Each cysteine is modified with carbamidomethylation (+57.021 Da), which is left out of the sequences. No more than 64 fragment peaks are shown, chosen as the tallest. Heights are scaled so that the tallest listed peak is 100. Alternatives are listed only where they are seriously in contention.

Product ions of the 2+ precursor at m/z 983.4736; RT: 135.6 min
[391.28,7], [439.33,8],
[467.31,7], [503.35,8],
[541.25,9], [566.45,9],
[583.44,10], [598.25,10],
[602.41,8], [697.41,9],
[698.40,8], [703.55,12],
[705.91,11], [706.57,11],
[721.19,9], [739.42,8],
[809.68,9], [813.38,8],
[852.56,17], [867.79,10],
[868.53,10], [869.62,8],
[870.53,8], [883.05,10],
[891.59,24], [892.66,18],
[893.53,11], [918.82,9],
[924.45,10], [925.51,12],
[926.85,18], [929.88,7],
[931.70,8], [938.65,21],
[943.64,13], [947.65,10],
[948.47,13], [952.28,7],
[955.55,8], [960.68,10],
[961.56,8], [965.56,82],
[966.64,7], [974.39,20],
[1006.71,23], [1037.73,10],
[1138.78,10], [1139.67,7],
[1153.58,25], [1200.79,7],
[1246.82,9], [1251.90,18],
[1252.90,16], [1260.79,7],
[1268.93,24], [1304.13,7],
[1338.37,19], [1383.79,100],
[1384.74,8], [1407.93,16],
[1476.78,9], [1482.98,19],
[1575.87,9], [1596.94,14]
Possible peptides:
- IAGGANVDDFNWTDVLMK, almost certain, 99%
Modifications: none
Formula: C87H132N22O28S
Calculated mass: 1964.9302 Da
Mass error: +1.2 ppm
Share of listed intensity explained: 35%
Backbone bonds with an ion: 9 of 17
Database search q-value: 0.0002
Source protein: Intracellular exo-alpha-L-arabinofuranosidase 2 (abf2, P94552)
Position in protein: 207-224
Order not fixed by the main ion series: I1-A2, G3-A5, D8-F10, T13-D14, L16-K18
Peak labels: 391.28 y3, 467.31 b6-NH3, 566.45 b7-NH3, 583.44 b7, 706.57 y6, 891.59 y16²⁺, 892.66 y7, 893.53 y7 M+1, 943.64 b10-NH3, 960.68 b10, 961.56 b10 M+1, 1006.71 y8, 1260.79 b12, 1383.79 y11, 1384.74 y11 M+1, 1476.78 b14, 1482.98 y12, 1575.87 b15, 1596.94 y13

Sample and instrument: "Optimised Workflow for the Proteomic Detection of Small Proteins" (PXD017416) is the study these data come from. The sample material stems from Bacillus subtilis subsp. subtilis str. 168. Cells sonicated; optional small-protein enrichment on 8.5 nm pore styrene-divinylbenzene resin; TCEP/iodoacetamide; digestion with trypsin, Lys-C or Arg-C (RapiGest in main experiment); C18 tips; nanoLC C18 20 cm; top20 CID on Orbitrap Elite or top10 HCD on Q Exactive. Conditions of this sample: strain: 168 trp+; material: cells; extract: trypsin digest; method: LTQ Orbitrap Elite, CID. Protease: trypsin. Fragmentation was done with CID. MS2 resolution: low (0.5 m/z tolerance).